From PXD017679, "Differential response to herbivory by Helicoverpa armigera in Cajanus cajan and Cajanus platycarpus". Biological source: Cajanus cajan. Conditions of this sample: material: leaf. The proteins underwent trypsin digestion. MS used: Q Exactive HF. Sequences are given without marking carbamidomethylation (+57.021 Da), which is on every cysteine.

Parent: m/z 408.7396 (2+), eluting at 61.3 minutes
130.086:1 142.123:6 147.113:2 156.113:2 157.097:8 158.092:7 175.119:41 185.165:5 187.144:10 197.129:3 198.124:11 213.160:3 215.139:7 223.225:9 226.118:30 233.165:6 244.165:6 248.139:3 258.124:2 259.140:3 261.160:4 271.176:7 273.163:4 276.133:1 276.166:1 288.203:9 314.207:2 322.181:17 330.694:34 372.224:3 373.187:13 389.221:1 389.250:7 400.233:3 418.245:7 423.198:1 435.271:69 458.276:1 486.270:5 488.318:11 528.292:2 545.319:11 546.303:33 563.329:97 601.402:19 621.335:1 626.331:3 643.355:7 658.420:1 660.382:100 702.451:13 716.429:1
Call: GVPQFLR - 99%
PTMs: none
Molecular formula: C38H61N11O9
Theoretical neutral mass: 815.4654 Da
Intensity explained: 80%
Bonds covered: 5 of 6
From protein: phosphoenolpyruvate carboxylase (KK1_024667, A0A151SEN4)
Protein positions: 251-257
Observed mass: 815.465 Da
Stretches of unproven order: G1-V2
Peak assignments:
b2 157.097
y1-NH3 158.092
y1 175.119
int VP 197.129
int PQ-CO 198.124
int PQ 226.118
int FL-CO 233.165
int QF-CO 248.139
int FL 261.160
y2-NH3 271.176
int QF 276.133
y2 288.203
y5-NH3++ 322.181
y5++ 330.694
int PQF 373.187
int QFL 389.221
y3-NH3 418.245
y3 435.271
int PQFL 486.270
y4-H2O 545.319
y4-NH3 546.303
y4 563.329
y5-NH3 643.355
y5 660.382